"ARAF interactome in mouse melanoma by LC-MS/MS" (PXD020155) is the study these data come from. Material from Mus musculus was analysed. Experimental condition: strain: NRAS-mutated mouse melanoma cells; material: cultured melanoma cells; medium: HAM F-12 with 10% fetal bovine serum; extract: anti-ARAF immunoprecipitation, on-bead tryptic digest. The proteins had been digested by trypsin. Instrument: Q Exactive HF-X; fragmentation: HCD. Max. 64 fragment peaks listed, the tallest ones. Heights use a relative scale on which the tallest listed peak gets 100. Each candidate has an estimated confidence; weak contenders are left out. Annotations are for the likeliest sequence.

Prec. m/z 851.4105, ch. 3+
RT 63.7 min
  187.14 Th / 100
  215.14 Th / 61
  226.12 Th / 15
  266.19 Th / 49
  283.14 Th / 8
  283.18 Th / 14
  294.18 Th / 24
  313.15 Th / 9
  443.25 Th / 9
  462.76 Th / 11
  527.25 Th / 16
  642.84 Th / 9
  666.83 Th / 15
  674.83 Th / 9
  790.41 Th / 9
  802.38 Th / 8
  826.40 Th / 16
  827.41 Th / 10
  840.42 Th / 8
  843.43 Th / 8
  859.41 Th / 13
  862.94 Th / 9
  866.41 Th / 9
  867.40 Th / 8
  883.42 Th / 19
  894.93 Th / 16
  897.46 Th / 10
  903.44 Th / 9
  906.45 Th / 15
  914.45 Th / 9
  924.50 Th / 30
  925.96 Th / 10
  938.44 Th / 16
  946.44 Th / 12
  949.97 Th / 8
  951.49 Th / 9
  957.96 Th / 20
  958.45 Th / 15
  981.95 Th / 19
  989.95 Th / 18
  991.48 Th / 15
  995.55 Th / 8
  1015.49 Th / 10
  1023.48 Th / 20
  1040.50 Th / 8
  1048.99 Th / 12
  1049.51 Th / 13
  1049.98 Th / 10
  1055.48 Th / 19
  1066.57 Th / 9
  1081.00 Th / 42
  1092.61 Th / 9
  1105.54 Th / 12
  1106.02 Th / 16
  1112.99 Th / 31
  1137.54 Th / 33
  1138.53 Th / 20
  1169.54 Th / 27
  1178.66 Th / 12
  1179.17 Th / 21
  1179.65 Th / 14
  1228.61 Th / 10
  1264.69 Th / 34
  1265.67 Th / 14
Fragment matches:
m/z 187.14: a2
m/z 215.14: b2
m/z 443.25: b4
m/z 527.25: y9-NH3++
m/z 666.83: y11++
m/z 802.38: y14++
m/z 826.40: y7
m/z 827.41: y15-CH4SO++
m/z 859.41: y15++
m/z 894.93: y16++
m/z 938.44: y17++
m/z 981.95: y18++
m/z 1023.48: y19-CH4SO++
m/z 1055.48: y19++
m/z 1081.00: y20-CH4SO++
m/z 1105.54: b11
m/z 1112.99: y20++
m/z 1169.54: y21++
Call: TIIDM(+15.99)SSANGVDYVIMGM(+15.99)PHRGR (prob. 0.75) / TIIDM(+15.99)SSANGVDYVIM(+15.99)GMPHRGR (prob. 0.25)
The peaks do not settle the modification site.
From protein: 2-oxoglutarate dehydrogenase complex component E1 (Ogdh, Q60597)
Position in protein: 292-314
Observed mass: 2551.210 Da